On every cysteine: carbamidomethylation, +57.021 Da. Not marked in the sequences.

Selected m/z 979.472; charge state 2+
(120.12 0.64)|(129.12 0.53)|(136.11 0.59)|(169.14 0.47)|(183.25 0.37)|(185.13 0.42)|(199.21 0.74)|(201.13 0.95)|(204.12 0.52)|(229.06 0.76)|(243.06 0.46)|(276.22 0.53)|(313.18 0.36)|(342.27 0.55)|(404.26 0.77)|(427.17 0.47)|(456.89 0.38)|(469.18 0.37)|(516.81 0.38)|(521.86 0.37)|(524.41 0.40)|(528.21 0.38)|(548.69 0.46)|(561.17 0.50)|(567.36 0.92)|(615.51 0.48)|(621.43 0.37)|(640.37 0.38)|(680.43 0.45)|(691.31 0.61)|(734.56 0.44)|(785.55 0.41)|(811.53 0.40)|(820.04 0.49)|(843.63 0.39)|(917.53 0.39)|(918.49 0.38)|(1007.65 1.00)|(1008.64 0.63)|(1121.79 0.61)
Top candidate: EVMSDFQNPVMLYSIGK (confidence 99%)
PTMs: none
Elemental formula: C87H136N20O27S2
Bond coverage: 8 of 16
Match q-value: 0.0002
Protein: Sulfate adenylyltransferase subunit 2 (cysD, P57499)
Location: 22-38
Neutral mass: 1956.929 Da
Residues whose order the peaks leave open: E1-V2, M3-Q7, P9-V10, S14-I15, G16-K17
Labelled peaks: 120.12 is immonium F | 129.12 is y(1)-H2O+ | 136.11 is immonium Y | 201.13 is a(2)+ | 204.12 is y(2)+ | 229.06 is b(2)+ | 404.26 is y(4)+ | 567.36 is y(5)+ | 680.43 is y(6)+ | 691.31 is b(6)-H2O+ | 811.53 is y(7)+ | 1007.65 is y(9)+ | 1008.64 is y(9)+ isotope | 1121.79 is y(10)+

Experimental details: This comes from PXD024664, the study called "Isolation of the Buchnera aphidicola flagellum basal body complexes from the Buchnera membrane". The sample material stems from Buchnera aphidicola str. APS (Acyrthosiphon pisum). Recorded for this sample: strain: APS (symbiont of Acyrthosiphon pisum); material: Buchnera cells isolated from pea aphids; host: Acyrthosiphon pisum line LSR1, 4th instar. The proteins underwent trypsin digestion. The peptides were measured on Orbitrap Fusion. The fragment scans are low resolution (about ±0.5 m/z).